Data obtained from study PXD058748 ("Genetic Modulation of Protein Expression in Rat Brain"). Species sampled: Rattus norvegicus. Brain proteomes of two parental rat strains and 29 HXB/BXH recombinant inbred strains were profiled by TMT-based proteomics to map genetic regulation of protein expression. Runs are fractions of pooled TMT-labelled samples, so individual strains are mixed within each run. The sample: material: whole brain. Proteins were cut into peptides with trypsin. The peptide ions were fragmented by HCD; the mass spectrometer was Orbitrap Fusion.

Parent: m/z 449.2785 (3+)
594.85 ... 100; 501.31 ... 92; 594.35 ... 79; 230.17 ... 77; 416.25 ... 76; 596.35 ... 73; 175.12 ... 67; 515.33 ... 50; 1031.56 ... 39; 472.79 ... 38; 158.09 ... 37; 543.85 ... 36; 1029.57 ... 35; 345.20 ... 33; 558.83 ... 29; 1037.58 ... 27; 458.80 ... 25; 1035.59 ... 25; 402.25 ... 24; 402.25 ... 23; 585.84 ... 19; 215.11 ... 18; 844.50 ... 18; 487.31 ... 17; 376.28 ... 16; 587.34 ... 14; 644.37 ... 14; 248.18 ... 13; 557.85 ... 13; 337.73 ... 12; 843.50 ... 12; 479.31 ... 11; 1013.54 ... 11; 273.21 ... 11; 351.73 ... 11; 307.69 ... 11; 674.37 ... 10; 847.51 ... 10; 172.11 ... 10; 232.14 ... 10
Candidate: (tmt)-DK(tmt)ELGLGR
Reliability: 99%
Also possible: -
PTMs: a TMT 6/10/11-plex tag on the N-terminus and a TMT 6/10/11-plex tag on K2; Precursor error: +0.4 ppm; Matched intensity: 45%; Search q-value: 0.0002; Source protein: Calpain-1 catalytic subunit (Capn1, P97571); Location: 23-30; Species: Rattus norvegicus; Observed mass: 1344.814 Da; Order taken from the database: none
Annotated peaks: 501.31: b5²⁺, 230.17: tag ion, 416.25: b3²⁺, 175.12: y1, 515.33: y5, 472.79: b4²⁺, 158.09: y1-NH3, 345.20: b1, 402.25: y4, 215.11: y2-NH3, 644.37: y6, 557.85: b6²⁺, 351.73: b2²⁺, 232.14: y2